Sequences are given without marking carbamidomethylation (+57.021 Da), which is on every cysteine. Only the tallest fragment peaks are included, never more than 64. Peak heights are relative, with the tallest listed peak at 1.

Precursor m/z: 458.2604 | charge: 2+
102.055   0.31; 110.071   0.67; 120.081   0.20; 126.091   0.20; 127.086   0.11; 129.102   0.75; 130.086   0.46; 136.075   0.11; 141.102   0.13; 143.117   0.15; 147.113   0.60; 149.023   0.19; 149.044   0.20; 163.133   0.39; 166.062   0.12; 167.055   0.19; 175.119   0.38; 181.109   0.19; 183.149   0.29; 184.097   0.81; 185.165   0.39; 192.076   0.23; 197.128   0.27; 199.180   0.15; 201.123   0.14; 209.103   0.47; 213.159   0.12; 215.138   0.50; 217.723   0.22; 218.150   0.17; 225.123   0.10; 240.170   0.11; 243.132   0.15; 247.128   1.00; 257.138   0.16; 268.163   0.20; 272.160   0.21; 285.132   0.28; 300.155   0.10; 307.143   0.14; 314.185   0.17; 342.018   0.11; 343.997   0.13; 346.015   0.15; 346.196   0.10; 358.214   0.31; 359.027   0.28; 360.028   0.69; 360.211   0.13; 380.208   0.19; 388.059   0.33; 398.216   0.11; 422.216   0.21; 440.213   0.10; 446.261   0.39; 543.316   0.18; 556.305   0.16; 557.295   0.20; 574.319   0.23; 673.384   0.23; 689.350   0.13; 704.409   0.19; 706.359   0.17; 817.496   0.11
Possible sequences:
  ELVQK(succ)AK	0.90
Modifications: succinylation on K5 | Monoisotopic mass: 914.5073 Da | Bonds covered: 5 of 6 | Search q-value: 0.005 | Cleavage: one end was not made by the enzyme | Stretches of unproven order: E1-L2
Marked peaks: 147.11 y1, 218.15 y2, 446.26 y3, 574.32 y4, 673.38 y5, 243.13 b2, 129.10 y1-H2O, 130.09 y1-NH3, 201.12 y2-NH3, 556.31 y4-H2O, 557.30 y4-NH3, 225.12 b2-H2O, 102.06 a1, 215.14 a2

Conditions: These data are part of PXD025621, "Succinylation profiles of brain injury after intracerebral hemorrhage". The sample was sourced from Mus musculus. Conditions of this sample: strain: C57BL/6; material: brain tissue; treatment: sham (saline injection); time: 3 days after surgery; extract: succinyllysine-enriched peptides. The digestion used trypsin. For these measurements the instrument was Q Exactive HF and fragmentation was done by HCD.